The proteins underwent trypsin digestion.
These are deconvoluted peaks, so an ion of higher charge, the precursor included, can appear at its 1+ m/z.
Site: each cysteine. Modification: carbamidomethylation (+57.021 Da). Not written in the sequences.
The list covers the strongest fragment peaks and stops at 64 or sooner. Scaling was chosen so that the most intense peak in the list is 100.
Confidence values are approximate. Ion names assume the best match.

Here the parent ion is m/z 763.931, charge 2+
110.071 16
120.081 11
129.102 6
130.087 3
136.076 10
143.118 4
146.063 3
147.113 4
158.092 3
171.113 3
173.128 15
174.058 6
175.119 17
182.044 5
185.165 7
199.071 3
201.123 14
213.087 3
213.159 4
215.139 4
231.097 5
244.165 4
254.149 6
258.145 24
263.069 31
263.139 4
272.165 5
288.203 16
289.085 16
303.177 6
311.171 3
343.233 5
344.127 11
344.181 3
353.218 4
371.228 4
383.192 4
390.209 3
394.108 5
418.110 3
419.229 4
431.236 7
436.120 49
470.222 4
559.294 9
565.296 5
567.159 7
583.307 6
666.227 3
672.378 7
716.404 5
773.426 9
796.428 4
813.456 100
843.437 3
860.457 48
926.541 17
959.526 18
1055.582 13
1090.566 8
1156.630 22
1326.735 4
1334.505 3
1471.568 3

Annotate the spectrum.
175.12	y(1) +R
390.21	y(4) +TGG
716.40	y(8)
813.46	y(9) +P
926.54	y(10) +L
1055.58	y(11) +E
1156.63	y(12) +T
1326.74	y(14) +GL
201.12	b(2) +SL
258.15	b(3) +G
371.23	b(4) +L
158.09	y(1)-NH3
796.43	y(9)-NH3
353.22	b(4)-H2O
583.31	b(6)-H2O
173.13	a(2)
343.23	a(4)
311.17	internal-PGGV
344.18	internal-LTE

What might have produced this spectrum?
SLGLTELPGGVLTGGR
Match confidence: 0.99

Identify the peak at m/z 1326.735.
The signal at m/z 1326.735 corresponds to y(14), namely the last 14 residues (GLTELPGGVLTGGR), charge 1+.

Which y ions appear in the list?
y1, y4, y8, y9, y10, y11, y12 and y14.

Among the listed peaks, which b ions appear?
b2, b3 and b4.